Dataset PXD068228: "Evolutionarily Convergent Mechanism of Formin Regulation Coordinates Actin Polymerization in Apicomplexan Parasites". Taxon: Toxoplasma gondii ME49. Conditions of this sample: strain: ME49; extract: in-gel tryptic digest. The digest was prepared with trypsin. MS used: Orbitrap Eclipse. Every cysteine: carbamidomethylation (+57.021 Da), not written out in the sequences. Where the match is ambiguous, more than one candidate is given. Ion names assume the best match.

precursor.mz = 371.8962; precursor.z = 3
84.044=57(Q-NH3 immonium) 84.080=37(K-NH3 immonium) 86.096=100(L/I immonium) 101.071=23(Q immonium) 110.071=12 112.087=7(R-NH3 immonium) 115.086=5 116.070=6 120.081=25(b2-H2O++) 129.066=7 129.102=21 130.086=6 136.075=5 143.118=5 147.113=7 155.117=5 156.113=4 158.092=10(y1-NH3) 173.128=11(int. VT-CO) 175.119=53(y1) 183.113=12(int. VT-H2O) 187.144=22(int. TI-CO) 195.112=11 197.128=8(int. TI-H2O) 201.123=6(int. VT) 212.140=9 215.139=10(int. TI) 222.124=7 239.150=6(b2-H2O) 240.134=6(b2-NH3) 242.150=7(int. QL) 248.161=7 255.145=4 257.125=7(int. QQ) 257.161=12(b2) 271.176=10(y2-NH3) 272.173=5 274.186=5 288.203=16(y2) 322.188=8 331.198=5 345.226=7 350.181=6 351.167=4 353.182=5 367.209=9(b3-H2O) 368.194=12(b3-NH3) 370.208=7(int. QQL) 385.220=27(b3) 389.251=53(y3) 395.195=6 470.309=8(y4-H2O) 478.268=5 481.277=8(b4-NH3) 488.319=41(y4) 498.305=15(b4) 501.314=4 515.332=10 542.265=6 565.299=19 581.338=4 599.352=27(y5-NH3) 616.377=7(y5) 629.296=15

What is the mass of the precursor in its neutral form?
The m/z less the proton mass (1.00728), all multiplied by 3, is 1112.667 Da.

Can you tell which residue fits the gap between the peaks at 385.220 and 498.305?
Spacing 113.085 -> leucine or isoleucine (L/I), residue mass 113.084.

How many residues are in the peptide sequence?
9 residues.

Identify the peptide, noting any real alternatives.
1. KQQLQVTIR: almost certain, 99%

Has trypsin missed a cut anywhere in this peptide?
1 found, after K1.

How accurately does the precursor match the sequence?
By calculation the m/z is 371.8961, which means an error of +0.2 ppm.

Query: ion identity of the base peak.
That's L/I immonium at m/z 86.096, in other words the immonium ion of leucine or isoleucine.

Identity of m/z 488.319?
m/z 488.319 represents y4, namely the last 4 residues (VTIR), charge 1+.